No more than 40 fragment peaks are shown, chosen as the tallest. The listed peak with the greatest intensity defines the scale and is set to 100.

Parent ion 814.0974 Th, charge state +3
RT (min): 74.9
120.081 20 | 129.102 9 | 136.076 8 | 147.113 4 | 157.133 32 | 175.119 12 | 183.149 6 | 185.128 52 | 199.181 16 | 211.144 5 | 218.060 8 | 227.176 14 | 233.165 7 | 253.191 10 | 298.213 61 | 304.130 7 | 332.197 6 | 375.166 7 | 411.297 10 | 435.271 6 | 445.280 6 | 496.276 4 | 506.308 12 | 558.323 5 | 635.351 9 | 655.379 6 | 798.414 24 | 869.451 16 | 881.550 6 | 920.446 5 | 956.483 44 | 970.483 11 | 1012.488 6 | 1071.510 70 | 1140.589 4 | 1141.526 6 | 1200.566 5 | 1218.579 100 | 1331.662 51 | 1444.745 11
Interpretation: GC[+57.0215]IVNITSIAGLTGLGSSIAYSASK, probability 60%
Observed mass: 2439.270 Da
Peak annotations:
120.081 20 unassigned | 129.102 9 y1-H2O | 136.076 8 Imm-Y | 147.113 4 y1 | 157.133 32 unassigned | 175.119 12 unassigned | 183.149 6 unassigned | 185.128 52 unassigned | 199.181 16 unassigned | 211.144 5 unassigned | 218.060 8 b2 | 227.176 14 unassigned | 233.165 7 unassigned | 253.191 10 unassigned | 298.213 61 unassigned | 304.130 7 unassigned | 332.197 6 unassigned | 375.166 7 unassigned | 411.297 10 unassigned | 435.271 6 unassigned | 445.280 6 unassigned | 496.276 4 unassigned | 506.308 12 unassigned | 558.323 5 unassigned | 635.351 9 unassigned | 655.379 6 unassigned | 798.414 24 unassigned | 869.451 16 unassigned | 881.550 6 unassigned | 920.446 5 unassigned | 956.483 44 unassigned | 970.483 11 y10 | 1012.488 6 unassigned | 1071.510 70 unassigned | 1140.589 4 y12 | 1141.526 6 unassigned | 1200.566 5 unassigned | 1218.579 100 unassigned | 1331.662 51 unassigned | 1444.745 11 unassigned
Likely interfering peptide: AIILFDSAYEAFIR, charge 2, m/z 814.94; its peaks: y1 175.12, b2 185.13, b3 298.21, b4 411.30, y3 435.27, y4 506.31, y5 635.35, y6 798.41, y7 869.45, y8 956.48, y9 1071.51, y10 1218.58, y11 1331.66, y12 1444.75

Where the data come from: The protease here was trypsin. Acquisition details: instrument Orbitrap Exploris 480, fragmentation HCD.